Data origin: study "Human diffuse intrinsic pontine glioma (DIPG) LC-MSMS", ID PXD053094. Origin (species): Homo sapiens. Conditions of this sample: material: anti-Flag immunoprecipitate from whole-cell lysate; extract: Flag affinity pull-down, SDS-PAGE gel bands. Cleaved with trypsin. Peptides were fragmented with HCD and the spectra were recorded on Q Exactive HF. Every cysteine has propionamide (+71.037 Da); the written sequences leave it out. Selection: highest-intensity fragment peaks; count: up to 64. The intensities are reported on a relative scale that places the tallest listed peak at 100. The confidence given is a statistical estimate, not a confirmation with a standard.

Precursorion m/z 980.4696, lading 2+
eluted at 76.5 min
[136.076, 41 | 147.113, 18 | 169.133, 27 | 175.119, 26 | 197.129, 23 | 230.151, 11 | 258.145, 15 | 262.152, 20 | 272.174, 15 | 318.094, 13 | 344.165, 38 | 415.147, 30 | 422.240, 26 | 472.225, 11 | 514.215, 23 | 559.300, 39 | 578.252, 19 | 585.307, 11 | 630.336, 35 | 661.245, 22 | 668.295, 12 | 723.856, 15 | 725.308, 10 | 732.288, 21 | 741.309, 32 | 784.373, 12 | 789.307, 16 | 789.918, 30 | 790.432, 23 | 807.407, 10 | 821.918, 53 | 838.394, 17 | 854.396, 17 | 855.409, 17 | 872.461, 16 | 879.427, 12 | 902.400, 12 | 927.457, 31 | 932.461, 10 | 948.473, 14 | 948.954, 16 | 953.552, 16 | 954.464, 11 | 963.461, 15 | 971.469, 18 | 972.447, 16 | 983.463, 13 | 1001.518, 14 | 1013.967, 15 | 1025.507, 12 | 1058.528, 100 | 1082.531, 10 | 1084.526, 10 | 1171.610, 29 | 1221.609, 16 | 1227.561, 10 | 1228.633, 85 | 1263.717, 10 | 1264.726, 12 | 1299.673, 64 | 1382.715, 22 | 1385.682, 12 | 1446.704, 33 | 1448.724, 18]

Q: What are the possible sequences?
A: DSDPVM[Oxidation]AGIGEEIAHFQK
Certainty: 90%

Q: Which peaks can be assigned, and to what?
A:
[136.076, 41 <?> | 147.113, 18 <y1> | 169.133, 27 <internal PV-CO> | 175.119, 26 <?> | 197.129, 23 <internal PV> | 230.151, 11 <?> | 258.145, 15 <y2-NH3> | 262.152, 20 <?> | 272.174, 15 <?> | 318.094, 13 <b3> | 344.165, 38 <internal PVM[Oxidation]> | 415.147, 30 <b4> | 422.240, 26 <y3> | 472.225, 11 <internal PVM[Oxidation]AG> | 514.215, 23 <b5> | 559.300, 39 <y4> | 578.252, 19 <?> | 585.307, 11 <internal PVM[Oxidation]AGI> | 630.336, 35 <y5> | 661.245, 22 <b6> | 668.295, 12 <?> | 723.856, 15 <y13^2> | 725.308, 10 <b8-CH4SO> | 732.288, 21 <b7> | 741.309, 32 <?> | 784.373, 12 <?> | 789.307, 16 <b8> | 789.918, 30 <y15-CH4SO^2> | 790.432, 23 <?> | 807.407, 10 <?> | 821.918, 53 <y15^2> | 838.394, 17 <b9-CH4SO> | 854.396, 17 <?> | 855.409, 17 <?> | 872.461, 16 <y7> | 879.427, 12 <y16^2> | 902.400, 12 <b9> | 927.457, 31 <?> | 932.461, 10 <?> | 948.473, 14 <?> | 948.954, 16 <?> | 953.552, 16 <?> | 954.464, 11 <?> | 963.461, 15 <?> | 971.469, 18 <?> | 972.447, 16 <?> | 983.463, 13 <?> | 1001.518, 14 <?> | 1013.967, 15 <?> | 1025.507, 12 <?> | 1058.528, 100 <y9> | 1082.531, 10 <?> | 1084.526, 10 <?> | 1171.610, 29 <y10> | 1221.609, 16 <?> | 1227.561, 10 <?> | 1228.633, 85 <y11> | 1263.717, 10 <?> | 1264.726, 12 <?> | 1299.673, 64 <y12> | 1382.715, 22 <y13-CH4SO> | 1385.682, 12 <?> | 1446.704, 33 <y13> | 1448.724, 18 <?>]

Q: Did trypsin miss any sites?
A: No site was missed.